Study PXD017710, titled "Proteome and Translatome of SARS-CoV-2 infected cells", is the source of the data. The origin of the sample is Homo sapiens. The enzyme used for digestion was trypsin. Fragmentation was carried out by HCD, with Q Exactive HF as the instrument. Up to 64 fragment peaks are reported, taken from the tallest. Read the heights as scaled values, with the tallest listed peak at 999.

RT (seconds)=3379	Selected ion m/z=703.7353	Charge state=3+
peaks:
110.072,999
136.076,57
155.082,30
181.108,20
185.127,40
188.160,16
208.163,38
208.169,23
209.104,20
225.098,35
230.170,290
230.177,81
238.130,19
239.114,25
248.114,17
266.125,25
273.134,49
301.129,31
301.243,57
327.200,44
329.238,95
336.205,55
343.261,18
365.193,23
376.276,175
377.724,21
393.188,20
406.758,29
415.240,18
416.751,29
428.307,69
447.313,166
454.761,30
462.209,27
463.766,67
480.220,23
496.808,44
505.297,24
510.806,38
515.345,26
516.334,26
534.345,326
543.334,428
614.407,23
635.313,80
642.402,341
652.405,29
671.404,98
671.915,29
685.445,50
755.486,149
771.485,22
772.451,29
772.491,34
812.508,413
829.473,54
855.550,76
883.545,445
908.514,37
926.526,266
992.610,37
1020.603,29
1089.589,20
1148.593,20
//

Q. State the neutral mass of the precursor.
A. The expression (m/z − 1.00728) × 3 evaluates to 2108.184 Da.

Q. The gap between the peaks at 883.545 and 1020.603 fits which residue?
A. The observed gap, 137.058, agrees with the residue mass of histidine (H), 137.059.

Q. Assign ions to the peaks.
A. 376.276 = y1 +K[TMT6plex], 447.313 = y2 +A, 534.345 = y3 +S, 671.404 = y4 +H, 336.205 = y4²⁺, 772.451 = y5 +T, 829.473 = y6 +G, 415.240 = y6²⁺, 926.526 = y7 +P, 463.766 = y7²⁺, 1089.589 = y8 +Y, 329.238 = b1 +[TMT6plex]-V, 428.307 = b2 +V, 543.334 = b3 +D, 642.402 = b4 +V, 755.486 = b5 +I, 812.508 = b6 +G, 883.545 = b7 +A, 1020.603 = b8 +H, 510.806 = b8²⁺, 516.334 = y3-H2O, 327.200 = y4-H2O²⁺, 377.724 = y5-H2O²⁺, 908.514 = y7-H2O, 454.761 = y7-H2O²⁺, 301.243 = a1, 614.407 = a4, 855.550 = a7, 992.610 = a8, 155.082 = internal PG, 181.108 = internal AH-CO, 209.104 = internal AH, 225.098 = internal HS, 239.114 = internal TH, 266.125 = internal GAH, 273.134 = internal HY-CO, 301.129 = internal HY, 393.188 = internal PGTH, 480.220 = internal PGTHS, 110.072 = imm. H, 136.076 = imm. Y, 230.170 = cleaved tag

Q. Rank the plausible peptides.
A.
  [TMT6plex]-VVDVIGAHYPGTHSAK[TMT6plex]	0.99

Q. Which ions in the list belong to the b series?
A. b1, b2, b3, b4, b5, b6, b7 and b8.